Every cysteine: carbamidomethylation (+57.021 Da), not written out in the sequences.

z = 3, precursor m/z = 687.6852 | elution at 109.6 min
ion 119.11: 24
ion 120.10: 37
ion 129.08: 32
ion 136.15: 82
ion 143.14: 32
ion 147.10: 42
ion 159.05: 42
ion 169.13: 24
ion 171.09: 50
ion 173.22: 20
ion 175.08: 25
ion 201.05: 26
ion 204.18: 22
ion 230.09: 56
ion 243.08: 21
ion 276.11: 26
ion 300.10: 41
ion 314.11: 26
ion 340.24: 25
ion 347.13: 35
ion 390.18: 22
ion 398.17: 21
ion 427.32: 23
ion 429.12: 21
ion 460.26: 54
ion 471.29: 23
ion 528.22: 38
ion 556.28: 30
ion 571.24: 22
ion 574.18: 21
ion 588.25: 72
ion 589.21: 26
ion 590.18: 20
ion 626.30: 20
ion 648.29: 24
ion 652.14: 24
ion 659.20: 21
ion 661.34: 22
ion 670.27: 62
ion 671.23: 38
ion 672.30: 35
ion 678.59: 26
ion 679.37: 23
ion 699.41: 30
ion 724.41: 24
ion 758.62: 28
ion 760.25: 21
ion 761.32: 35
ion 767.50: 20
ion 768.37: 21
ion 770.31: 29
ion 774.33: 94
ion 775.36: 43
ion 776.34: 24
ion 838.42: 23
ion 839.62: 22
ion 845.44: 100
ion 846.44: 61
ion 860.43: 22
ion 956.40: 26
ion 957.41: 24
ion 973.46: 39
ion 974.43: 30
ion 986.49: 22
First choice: VAELDPVNSYQAWQLATR
Confidence: 0.99
Precursor mass error: +0.5 ppm | Intensity explained: 48% | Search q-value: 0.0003 | Protein: Zinc finger protein 516 (Znf516, Q7TSH3) | Position in protein: 396-413
Identified fragments: 175.08 (y1), 276.11 (y2), 347.13 (y3), 460.26 (y4), 588.25 (y5), 774.33 (y6), 845.44 (y7), 973.46 (y8), 767.50 (y13++), 171.09 (b2), 300.10 (b3), 528.22 (b5), 724.41 (b7), 838.42 (b8), 571.24 (y5-NH3), 956.40 (y8-NH3), 143.14 (a2), 136.15 (immonium Y), 159.05 (immonium W), 589.21 (y5 isotope), 775.36 (y6 isotope), 846.44 (y7 isotope), 974.43 (y8 isotope)

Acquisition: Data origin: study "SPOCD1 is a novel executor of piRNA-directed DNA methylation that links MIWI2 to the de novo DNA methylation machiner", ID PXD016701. The sample comes from Mus musculus. The sample: material: foetal testis; time: embryonic day 16.5; genotype: Spocd1 HA-tagged (Spocd1HA/+); treatment: benzonase; extract: anti-HA immunoprecipitation. Proteins were proteolysed with trypsin. Data were collected with HCD fragmentation on Orbitrap Fusion Lumos. Fragment tolerance: 0.5 m/z.